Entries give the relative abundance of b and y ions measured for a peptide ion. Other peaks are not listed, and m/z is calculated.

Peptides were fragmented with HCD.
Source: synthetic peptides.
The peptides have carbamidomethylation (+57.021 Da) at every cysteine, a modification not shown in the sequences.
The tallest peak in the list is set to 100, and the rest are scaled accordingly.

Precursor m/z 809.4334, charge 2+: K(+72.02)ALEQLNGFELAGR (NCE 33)
175.119		69 = y1,
232.140		22 = y2,
272.160		96 = b2,
303.178		17 = y3,
385.245		100 = b3,
416.262		19 = y4,
514.287		17 = b4,
545.304		18 = y5,
642.346		11 = b5,
692.373		10 = y6,
749.394		38 = y7,
863.437		76 = y8,
976.521		73 = y9,
1346.706		67 = y12,
1417.743		22 = y13

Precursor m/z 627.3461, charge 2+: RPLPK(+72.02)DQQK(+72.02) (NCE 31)
219.134		60 = y1,
254.161		38 = b2,
332.711		2 = b5++,
347.193		15 = y2,
367.245		100 = b3,
390.224		4 = b6++,
444.227		4 = y6++,
454.253		9 = b7++,
475.251		1 = y3,
518.283		12 = b8++,
590.278		1 = y4,
664.414		27 = b5,
779.441		60 = b6,
887.447		19 = y6,
907.500		45 = b7,
1000.531		12 = y7,
1035.558		39 = b8

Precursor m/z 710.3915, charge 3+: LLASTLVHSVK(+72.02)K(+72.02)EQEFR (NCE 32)
175.119		31 = y1,
226.119		5 = y3++,
227.175		62 = b2,
298.213		14 = b3,
322.187		25 = y2,
451.230		4 = y3,
554.785		1 = y7++,
579.289		15 = y4,
599.376		1 = b6,
604.320		1 = y8++,
708.331		12 = y5,
716.365		56 = y10++,
765.899		8 = y11++,
822.441		2 = y12++,
872.965		10 = y13++,
904.494		8 = b15++,
908.447		31 = y6,
916.481		25 = y14++,
952.000		100 = y15++,
1008.542		32 = y16++,
1021.604		1 = b10,
1108.563		7 = y7,
1207.632		11 = y8,
1221.720		2 = b11,
1294.664		31 = y9,
1431.723		23 = y10,
1530.791		4 = y11

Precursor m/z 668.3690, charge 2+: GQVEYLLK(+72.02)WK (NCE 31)
147.113		23 = y1,
186.087		100 = b2,
285.156		14 = b3,
333.192		17 = y2,
414.198		5 = b4,
461.773		1 = y6++,
502.277		13 = b8++,
533.308		35 = y3,
577.262		1 = b5,
646.392		19 = y4,
690.346		1 = b6,
759.476		10 = y5,
803.430		1 = b7,
922.540		32 = y6,
1051.582		18 = y7,
1150.651		17 = y8

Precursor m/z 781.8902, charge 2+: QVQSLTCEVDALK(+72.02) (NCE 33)
228.134		100 = b2,
356.193		35 = b3,
443.225		16 = b4,
746.393		58 = y6,
946.430		15 = b8

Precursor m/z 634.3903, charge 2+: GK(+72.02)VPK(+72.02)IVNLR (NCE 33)
175.119		15 = y1,
258.145		61 = b2,
288.203		3 = y2,
357.213		12 = b3,
402.246		3 = y3,
407.761		1 = y6++,
454.266		1 = b4,
456.287		35 = y7++,
501.314		6 = y4,
505.821		3 = y8++,
614.398		8 = y5,
767.466		1 = b6,
814.515		6 = y6,
911.567		100 = y7,
1010.636		13 = y8

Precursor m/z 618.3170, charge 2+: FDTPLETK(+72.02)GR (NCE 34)
175.119		4 = y1,
232.140		5 = y2,
263.103		44 = b2,
364.150		6 = b3,
388.219		2 = y6++,
432.257		7 = y3,
436.745		40 = y7++,
461.203		1 = b4,
487.269		9 = y8++,
533.304		32 = y4,
662.347		59 = y5,
703.330		1 = b6,
775.431		43 = y6,
872.484		100 = y7,
973.531		15 = y8,
1088.558		8 = y9

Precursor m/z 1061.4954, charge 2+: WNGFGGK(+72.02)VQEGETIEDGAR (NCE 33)
175.119		22 = y1,
246.156		3 = y2,
301.130		17 = b2,
303.178		100 = y3,
358.151		26 = b3,
418.204		27 = y4,
474.225		2 = y9++,
547.247		31 = y5,
619.262		7 = b6,
652.310		2 = y12++,
660.331		12 = y6,
761.379		31 = y7,
819.378		6 = b7,
890.421		9 = y8,
918.447		5 = b8,
947.443		80 = y9,
1076.485		63 = y10,
1204.544		97 = y11,
1303.612		84 = y12,
1503.729		18 = y13,
1560.750		23 = y14,
1617.771		46 = y15,
1764.840		7 = y16,
1821.861		11 = y17,
1947.872		4 = b18

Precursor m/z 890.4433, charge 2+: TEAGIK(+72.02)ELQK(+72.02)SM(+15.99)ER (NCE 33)
175.119		38 = y1,
231.098		71 = b2,
302.135		22 = b3,
304.162		18 = y2,
359.156		56 = b4,
451.197		15 = y3,
472.240		13 = b5,
538.229		56 = y4,
654.827		9 = y9++,
672.356		6 = b6,
711.369		7 = y10++,
738.345		54 = y5,
801.399		6 = b7,
866.404		69 = y6,
914.483		4 = b8,
979.488		74 = y7,
1108.530		100 = y8,
1308.646		86 = y9,
1421.730		7 = y10,
1478.752		20 = y11,
1549.789		14 = y12

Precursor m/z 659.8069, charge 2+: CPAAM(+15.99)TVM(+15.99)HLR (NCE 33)
175.119		99 = y1,
288.203		37 = y2,
425.262		52 = y3,
460.228		13 = y7++,
495.747		20 = y8++,
531.265		20 = y9++,
572.297		54 = y4,
579.792		83 = y10++,
671.366		44 = y5,
772.413		100 = y6,
919.449		72 = y7,
990.486		71 = y8,
1061.523		37 = y9,
1158.576		14 = y10

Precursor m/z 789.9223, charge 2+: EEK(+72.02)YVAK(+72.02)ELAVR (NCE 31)
175.119		33 = y1,
259.092		7 = b2,
274.187		12 = y2,
345.224		18 = y3,
394.237		3 = y6++,
429.756		1 = y7++,
458.309		14 = y4,
459.209		40 = b3,
479.290		1 = y8++,
496.750		1 = b7++,
587.351		24 = y5,
617.814		1 = b9++,
622.272		7 = b4,
653.332		1 = b10++,
660.880		1 = y10++,
702.866		1 = b11++,
721.340		4 = b5,
725.401		1 = y11++,
787.467		27 = y6,
792.377		3 = b6,
858.504		100 = y7,
957.573		69 = y8,
1120.636		57 = y9,
1121.536		1 = b8,
1234.620		1 = b9,
1305.657		1 = b10,
1320.752		8 = y10,
1404.726		1 = b11,
1449.795		1 = y11